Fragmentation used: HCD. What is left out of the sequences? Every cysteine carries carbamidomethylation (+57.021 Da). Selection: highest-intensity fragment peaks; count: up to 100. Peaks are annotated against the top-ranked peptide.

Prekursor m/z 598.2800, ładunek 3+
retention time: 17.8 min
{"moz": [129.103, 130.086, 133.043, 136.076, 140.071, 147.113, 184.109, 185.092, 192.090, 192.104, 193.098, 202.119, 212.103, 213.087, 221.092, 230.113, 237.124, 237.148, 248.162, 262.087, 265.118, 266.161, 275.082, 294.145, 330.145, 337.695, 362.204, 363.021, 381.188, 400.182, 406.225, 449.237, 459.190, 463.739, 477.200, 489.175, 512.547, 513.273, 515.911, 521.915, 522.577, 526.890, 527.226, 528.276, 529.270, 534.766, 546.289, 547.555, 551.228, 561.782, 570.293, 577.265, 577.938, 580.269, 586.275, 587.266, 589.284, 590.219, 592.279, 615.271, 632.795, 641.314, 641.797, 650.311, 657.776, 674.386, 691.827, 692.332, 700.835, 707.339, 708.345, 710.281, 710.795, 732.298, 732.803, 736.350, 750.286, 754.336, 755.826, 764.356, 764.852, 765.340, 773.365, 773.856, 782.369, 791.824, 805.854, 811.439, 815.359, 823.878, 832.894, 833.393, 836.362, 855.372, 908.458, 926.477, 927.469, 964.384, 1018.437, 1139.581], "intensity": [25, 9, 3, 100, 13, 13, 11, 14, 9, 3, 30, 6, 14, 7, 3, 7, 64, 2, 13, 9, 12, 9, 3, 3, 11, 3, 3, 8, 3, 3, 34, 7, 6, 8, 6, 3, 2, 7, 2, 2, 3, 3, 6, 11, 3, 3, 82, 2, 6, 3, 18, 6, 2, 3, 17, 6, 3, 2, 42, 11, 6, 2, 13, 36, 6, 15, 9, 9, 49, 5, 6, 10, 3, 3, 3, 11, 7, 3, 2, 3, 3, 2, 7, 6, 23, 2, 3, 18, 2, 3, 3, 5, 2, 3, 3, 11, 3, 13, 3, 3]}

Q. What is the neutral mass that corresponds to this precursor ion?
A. By the relation M = (m/z − 1.00728) × 3, M is 1791.818 Da.

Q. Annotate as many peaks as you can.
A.
y1+ 147.113
y2+ 248.162
y3+ 362.204
y4+ 449.237
y5+ 546.289
y6+ 674.386
y6++ 337.695
y7+ 811.439
y7++ 406.225
y8+ 926.477
y8++ 463.739
y9++ 513.273
y10+ 1139.581
y10++ 570.293
y11++ 650.311
y12++ 700.835
y13++ 782.369
y13+++ 521.915
y14++ 832.894
b2+ 230.113
b14++ 823.878
y1-H2O+ 129.103
y1-NH3+ 130.086
y5-H2O+ 528.276
y5-NH3+ 529.270
y8-H2O+ 908.458
y10-NH3++ 561.782
y11-H2O++ 641.314
y11-NH3++ 641.797
y12-H2O++ 691.827
y13-H2O++ 773.365
y13-NH3++ 773.856
b2-H2O+ 212.103
b2-NH3+ 213.087
b4-NH3+ 477.200
b6-H2O+ 750.286
b8-H2O+ 964.384
b9-H2O++ 551.228
b10-H2O++ 615.271
b14-NH3++ 815.359
a2+ 202.119
p-H2O+++ 592.279
internal PS 185.092
internal TY-CO 237.124
internal TC 262.087
internal TY 265.118
internal HK 266.161
internal CN 275.082
internal DHK 381.188
internal PSNT 400.182
internal CNVD 489.175
immonium C(cam) 133.043
immonium Y 136.076
y12-H2O++ M+1 692.332

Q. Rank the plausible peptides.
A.
#1 QTYTCNVDHKPSNTK [0.99]